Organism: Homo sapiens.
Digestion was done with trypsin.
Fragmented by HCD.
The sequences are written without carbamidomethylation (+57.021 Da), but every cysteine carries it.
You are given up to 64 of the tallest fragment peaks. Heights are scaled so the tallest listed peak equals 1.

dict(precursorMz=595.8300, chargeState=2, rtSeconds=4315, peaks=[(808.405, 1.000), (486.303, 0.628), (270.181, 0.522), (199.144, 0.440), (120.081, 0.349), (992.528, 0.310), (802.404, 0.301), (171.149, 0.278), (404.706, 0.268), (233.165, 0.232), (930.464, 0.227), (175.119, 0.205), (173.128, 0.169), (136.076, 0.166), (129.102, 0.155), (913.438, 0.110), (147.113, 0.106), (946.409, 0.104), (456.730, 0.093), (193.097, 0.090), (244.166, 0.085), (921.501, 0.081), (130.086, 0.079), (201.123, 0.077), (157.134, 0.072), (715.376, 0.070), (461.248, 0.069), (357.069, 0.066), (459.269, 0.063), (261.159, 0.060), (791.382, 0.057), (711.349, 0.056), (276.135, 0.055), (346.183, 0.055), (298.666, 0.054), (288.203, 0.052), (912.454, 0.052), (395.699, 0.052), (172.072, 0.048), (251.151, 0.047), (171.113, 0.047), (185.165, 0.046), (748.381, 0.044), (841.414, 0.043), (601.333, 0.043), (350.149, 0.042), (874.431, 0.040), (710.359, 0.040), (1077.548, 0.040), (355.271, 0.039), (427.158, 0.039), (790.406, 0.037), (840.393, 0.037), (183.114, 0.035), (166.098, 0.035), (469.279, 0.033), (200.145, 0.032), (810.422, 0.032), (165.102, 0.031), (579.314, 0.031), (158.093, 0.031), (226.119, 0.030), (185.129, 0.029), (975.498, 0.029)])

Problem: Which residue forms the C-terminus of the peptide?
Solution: Residue: arginine (R).

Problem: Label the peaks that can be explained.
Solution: 808.405 -> y7, 270.181 -> b3, 199.144 -> b2, 992.528 -> y9, 171.149 -> a2, 404.706 -> y7(2+), 175.119 -> y1, 157.134 -> internal AL-28, 461.248 -> y8(2+), 459.269 -> y4, 791.382 -> y7-17, 711.349 -> y6, 346.183 -> y3, 298.666 -> y5(2+), 395.699 -> y7-18(2+), 172.072 -> internal GN, 251.151 -> internal HL, 171.113 -> internal VA, 158.093 -> y1-17, 185.129 -> internal AL, 975.498 -> y9-17

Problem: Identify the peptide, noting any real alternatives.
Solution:
1) VVALPDHLGNR (strong)

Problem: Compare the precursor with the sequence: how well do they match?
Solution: The theoretical value, m/z 595.8357, yields a relative error of -9.5 ppm.

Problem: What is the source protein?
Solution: Telomere length regulation protein TEL2 homolog (TELO2, Q9Y4R8), residues 160 to 170.

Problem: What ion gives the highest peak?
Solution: Ion y7 is the peak at m/z 808.405: the last 7 residues (PDHLGNR), charge 1+.